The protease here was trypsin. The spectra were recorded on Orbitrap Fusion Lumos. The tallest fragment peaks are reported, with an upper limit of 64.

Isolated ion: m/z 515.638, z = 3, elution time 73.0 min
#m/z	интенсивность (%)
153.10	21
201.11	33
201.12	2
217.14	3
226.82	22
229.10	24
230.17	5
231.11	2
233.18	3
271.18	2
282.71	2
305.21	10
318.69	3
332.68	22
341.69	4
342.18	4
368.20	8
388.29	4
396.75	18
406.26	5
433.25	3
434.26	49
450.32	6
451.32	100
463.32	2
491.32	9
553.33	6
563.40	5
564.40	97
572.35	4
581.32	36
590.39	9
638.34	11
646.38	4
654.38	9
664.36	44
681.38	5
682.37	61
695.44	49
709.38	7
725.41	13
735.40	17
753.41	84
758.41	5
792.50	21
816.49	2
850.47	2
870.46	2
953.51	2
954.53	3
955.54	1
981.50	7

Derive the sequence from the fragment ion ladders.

Given a precursor m/z of 515.638 and a charge of 3+, the neutral mass equals 1543.892 Da.

y ladder as read from the C-terminus, with water plus a proton (19.018) as the base:
y1 451.32: +432.30 = K(+304.21)
y2 564.40: +113.08 = L/I
y3 695.44: +131.04 = M
y4 792.50: +97.06 = P
Beyond the last y ion, up to the whole peptide (MH+): 752.40 = residues not identified by this step

b-ion ladder, read starting at the N-terminus, from a single proton (1.007):
b1 434.26: +433.25 = E with the terminal +304.21
b2 581.32: +147.06 = F
b3 682.37: +101.05 = T
b4 753.41: +71.04 = A
b5 850.47: +97.06 = P
b6 981.50: +131.03 = M
End of the b ladder to MH+ - H2O: 545.39 = tentatively K(+304.21) + L/I, order unknown

Calculated mass 1543.893 Da; matched peptide [+304.2071]-EFTAPMLK[+304.2071]. The masses do not tell L from I, so that choice is not read from the ladders.

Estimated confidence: almost certain, 99%
Peak labels:
ion	m/z
y1	451.32
y2	564.40
y2^2	282.71
y3	695.44
y4	792.50
y4^2	396.75
b1	434.26
b2	581.32
b3	682.37
b4	753.41
b5	850.47
b6	981.50
b3-18	664.36
b4-18	735.40
a1	406.26
a2	553.33
a3	654.38
a4	725.41
a6	953.51
internal PM-28	201.11
internal PM	229.10
internal PML	342.18
cleaved tag	305.21